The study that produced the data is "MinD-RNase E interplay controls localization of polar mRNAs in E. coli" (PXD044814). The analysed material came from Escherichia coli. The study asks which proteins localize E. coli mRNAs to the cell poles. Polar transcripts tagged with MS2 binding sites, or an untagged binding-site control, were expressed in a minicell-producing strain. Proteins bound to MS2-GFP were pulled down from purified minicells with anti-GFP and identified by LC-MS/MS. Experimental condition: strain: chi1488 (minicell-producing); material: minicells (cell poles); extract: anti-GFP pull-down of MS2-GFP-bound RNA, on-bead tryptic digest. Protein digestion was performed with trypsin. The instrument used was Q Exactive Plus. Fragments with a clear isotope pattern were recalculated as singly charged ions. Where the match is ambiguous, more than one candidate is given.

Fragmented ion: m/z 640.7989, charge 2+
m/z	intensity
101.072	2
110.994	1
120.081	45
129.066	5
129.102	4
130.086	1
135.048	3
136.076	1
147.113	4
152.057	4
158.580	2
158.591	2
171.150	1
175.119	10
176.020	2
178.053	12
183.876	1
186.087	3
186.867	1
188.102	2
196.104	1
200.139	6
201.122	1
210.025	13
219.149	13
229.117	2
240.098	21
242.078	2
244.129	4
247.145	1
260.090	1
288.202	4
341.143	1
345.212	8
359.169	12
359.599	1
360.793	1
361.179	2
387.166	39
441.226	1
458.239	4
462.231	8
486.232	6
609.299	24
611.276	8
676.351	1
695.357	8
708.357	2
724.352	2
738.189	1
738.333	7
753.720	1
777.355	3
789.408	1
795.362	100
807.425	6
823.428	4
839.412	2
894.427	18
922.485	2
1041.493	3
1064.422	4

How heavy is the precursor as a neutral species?
Computed: 1279.583 Da. Method: (m/z − 1.00728) × 2.

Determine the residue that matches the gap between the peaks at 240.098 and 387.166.
Observed difference: 147.068. Matching residue: phenylalanine (F). Residue mass: 147.068.

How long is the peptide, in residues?
It has 11 residues.

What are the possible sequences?
(-17.03)-QQFVGEFTGER - confident, 99%

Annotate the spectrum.
101.072  imm(Q)
120.081  imm(F)
175.119  y1
219.149  int FV-CO
240.098  b2
247.145  int FV
359.169  a3
361.179  y3
387.166  b3
458.239  a4
462.231  y4
486.232  b4
609.299  y5
738.333  y6
777.355  y7-H2O
795.362  y7
894.427  y8
1041.493  y9

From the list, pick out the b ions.
b2, b3 and b4.